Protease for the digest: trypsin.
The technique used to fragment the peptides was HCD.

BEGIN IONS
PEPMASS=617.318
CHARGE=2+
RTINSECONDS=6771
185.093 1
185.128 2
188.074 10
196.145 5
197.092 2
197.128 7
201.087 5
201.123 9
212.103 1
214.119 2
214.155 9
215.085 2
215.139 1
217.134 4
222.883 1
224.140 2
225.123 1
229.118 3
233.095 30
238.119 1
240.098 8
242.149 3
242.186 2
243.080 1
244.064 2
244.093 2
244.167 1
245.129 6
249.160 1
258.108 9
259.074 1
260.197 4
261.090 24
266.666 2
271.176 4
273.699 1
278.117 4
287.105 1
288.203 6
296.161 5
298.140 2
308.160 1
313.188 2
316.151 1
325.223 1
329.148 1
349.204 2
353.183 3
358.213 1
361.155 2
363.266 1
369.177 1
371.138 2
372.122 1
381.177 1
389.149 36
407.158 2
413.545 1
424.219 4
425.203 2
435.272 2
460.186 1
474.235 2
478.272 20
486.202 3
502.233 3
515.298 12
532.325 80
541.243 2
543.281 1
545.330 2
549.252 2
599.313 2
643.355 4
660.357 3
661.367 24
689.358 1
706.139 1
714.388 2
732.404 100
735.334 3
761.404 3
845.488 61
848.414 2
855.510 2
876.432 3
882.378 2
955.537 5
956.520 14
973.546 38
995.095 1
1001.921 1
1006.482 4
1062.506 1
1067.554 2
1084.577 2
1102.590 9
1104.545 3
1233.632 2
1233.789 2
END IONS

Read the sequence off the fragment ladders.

The precursor m/z of 617.318 at charge 2+ translates to a neutral mass of 1232.621 Da.

With water plus a proton (19.018) as the starting point, the y ladder from the C-terminus reads:
y2 288.203: +269.185 = perhaps L/I + R (order unknown)
y3 435.272: +147.069 = F
y4 532.325: +97.053 = P
y5 661.367: +129.042 = E
y6 732.404: +71.037 = A
y7 845.488: +113.084 = L/I
y8 973.546: +128.058 = Q
y9 1102.590: +129.044 = E
From the last y ion to the whole peptide (MH+): 131.04 = M

The b series goes from the N-terminus, and its starting value is a proton (1.007):
b2 261.090: +260.083 = perhaps E + M (order unknown)
b3 389.149: +128.059 = Q
b4 502.233: +113.084 = L/I

What the steps support is MEQLAEPF<269.185>; they leave the rest open. Mass does not tell L from I, so L stands for either.

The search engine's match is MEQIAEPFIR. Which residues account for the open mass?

269.185 Da is IR, whose residues add up to 269.185.
Whole peptide: calculated 1232.622 Da, measured 1232.621.

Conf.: firm
Ion assignments:
internal IA 185.128
internal AE 201.087
internal QI-CO 214.155
internal PF-CO 217.134
a2 233.095
internal EQ-H2O 240.098
internal QI 242.149
b2-H2O 243.080
internal PF 245.129
internal EQ 258.108
b2 261.090
y2-NH3 271.176
y2 288.203
internal AEP 298.140
internal QIA 313.188
internal PFI 358.213
a3 361.155
b3-H2O 371.138
b3-NH3 372.122
b3 389.149
y3 435.272
a4 474.235
y8-H2O²⁺ 478.272
b4 502.233
y4-NH3 515.298
y4 532.325
y9-NH3²⁺ 543.281
y5-H2O 643.355
y5 661.367
y6-H2O 714.388
y6 732.404
y7 845.488
y8-H2O 955.537
y8-NH3 956.520
y8 973.546
y9-H2O 1084.577
y9 1102.590
precursor 1233.632
Another precursor seems to contribute: DISAIWSDEAK/2 at m/z 617.80, with b2 229.118, b3 316.151, y5 549.252, y6 735.334, y7 848.414, y9 1006.482